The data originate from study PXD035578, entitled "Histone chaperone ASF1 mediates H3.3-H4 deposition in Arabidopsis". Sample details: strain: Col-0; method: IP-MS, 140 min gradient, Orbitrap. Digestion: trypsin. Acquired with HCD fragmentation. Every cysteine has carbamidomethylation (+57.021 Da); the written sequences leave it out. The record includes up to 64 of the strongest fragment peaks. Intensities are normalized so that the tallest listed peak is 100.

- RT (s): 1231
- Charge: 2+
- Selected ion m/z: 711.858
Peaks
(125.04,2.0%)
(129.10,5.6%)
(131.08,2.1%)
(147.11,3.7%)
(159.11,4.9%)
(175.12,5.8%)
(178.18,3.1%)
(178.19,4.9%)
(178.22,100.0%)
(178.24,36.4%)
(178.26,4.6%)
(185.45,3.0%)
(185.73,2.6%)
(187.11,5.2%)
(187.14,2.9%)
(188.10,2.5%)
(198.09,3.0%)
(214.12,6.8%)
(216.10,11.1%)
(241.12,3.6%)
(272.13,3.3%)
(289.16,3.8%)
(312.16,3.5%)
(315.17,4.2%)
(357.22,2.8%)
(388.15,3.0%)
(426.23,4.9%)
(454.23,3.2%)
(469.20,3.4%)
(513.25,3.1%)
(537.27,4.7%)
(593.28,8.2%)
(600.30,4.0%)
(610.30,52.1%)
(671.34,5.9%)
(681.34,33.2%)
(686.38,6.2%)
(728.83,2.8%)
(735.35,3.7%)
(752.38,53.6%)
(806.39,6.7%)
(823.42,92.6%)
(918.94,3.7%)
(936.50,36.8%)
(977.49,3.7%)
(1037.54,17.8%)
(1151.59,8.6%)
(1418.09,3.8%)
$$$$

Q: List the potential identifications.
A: GDVNTLAAAPSHNR
How sure: high

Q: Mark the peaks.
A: 175.12 y1; 188.10 int NT-CO; 198.09 int NT-H2O; 214.12 int VN; 216.10 int NT; 272.13 b3; 289.16 y2; 315.17 int VNT; 426.23 y3; 469.20 b5-H2O; 513.25 y4; 593.28 y5-NH3; 600.30 b6; 610.30 y5; 681.34 y6; 735.35 y7-NH3; 752.38 y7; 806.39 y8-NH3; 823.42 y8; 936.50 y9; 1037.54 y10; 1151.59 y11

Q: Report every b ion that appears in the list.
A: b3 and b6.

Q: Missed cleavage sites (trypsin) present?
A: The peptide contains none.